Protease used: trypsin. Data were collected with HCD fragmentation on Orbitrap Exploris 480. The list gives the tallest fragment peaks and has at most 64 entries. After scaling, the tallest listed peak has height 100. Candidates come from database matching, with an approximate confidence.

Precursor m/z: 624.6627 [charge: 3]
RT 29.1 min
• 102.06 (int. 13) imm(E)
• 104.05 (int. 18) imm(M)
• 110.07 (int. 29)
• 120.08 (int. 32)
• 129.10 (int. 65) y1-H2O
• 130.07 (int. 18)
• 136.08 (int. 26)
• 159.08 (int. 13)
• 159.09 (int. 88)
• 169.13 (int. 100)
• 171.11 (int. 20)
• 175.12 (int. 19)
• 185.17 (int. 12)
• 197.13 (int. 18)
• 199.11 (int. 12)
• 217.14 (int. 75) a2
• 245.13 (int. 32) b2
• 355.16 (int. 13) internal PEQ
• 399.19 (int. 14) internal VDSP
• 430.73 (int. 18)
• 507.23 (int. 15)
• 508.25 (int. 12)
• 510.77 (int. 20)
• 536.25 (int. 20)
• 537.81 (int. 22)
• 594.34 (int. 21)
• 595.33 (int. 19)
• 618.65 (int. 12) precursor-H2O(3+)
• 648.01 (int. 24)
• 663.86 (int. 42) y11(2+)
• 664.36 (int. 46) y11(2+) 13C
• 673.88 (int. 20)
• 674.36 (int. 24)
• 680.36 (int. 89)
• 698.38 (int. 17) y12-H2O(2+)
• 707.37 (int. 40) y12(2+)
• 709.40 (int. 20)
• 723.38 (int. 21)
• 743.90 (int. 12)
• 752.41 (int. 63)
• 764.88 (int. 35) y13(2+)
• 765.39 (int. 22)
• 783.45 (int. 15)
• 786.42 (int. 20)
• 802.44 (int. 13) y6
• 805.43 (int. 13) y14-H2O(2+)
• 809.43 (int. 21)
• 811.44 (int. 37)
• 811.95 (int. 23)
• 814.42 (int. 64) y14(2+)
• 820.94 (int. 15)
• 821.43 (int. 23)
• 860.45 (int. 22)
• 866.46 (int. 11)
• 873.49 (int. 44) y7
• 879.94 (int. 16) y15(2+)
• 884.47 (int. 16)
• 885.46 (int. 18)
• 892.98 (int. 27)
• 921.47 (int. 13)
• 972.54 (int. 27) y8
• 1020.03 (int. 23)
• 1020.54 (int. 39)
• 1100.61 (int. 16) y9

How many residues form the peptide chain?
Number of residues: 16.

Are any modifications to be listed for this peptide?
No, none to report.

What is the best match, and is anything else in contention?
LMVDSPEQVAEELRQK
Confidence: 0.99

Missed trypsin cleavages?
Missed cleavage count: 1; located after R14.

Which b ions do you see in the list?
b2.

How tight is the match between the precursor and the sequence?
That is an error of +10.9 ppm, since the calculated m/z is 624.6559.